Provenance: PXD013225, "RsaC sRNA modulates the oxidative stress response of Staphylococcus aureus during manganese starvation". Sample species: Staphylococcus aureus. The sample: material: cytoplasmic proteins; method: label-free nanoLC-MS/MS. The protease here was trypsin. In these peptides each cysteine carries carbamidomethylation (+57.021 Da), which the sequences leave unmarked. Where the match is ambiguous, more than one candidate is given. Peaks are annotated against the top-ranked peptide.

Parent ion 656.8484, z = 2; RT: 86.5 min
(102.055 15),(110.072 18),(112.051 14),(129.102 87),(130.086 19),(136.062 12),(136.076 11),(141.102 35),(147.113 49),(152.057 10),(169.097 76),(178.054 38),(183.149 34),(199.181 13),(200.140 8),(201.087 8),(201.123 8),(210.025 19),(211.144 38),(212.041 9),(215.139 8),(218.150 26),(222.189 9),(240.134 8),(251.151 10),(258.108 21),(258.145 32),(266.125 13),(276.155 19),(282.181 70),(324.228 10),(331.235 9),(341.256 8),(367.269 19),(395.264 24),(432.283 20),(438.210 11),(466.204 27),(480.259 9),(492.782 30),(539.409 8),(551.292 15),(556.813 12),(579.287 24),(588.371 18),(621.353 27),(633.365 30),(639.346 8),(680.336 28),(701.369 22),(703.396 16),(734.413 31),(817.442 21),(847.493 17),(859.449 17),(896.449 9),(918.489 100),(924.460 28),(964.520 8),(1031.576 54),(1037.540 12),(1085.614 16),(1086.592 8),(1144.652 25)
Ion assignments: {"102.06": "imm(E)", "110.07": "imm(H)", "129.10": "y(1)-H2O", "130.09": "y(1)-NH3", "147.11": "y(1)", "201.09": "b(2)", "258.11": "b(3)", "258.15": "y(2)-H2O", "266.13": "int. GAH", "276.16": "y(2)", "438.21": "a(5)", "466.20": "b(5)", "492.78": "y(8)²⁺", "551.29": "a(6)", "556.81": "y(10)²⁺", "579.29": "b(6)", "633.37": "y(5)", "680.34": "b(7)", "734.41": "y(6)", "847.49": "y(7)", "924.46": "b(9)", "1037.54": "b(10)"}
Proposed sequence: AEGAHITPFIEK [0.99]
Mods: none | Theoretical neutral mass: 1311.6823 Da | Error: -0.0 ppm | Explained intensity: 38% | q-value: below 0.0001 | Source protein: 3-methyl-2-oxobutanoate hydroxymethyltransferase (panB, Q931E6) | Residues: 113-124 | Residues the ladder does not order: A1-E2, P8-F9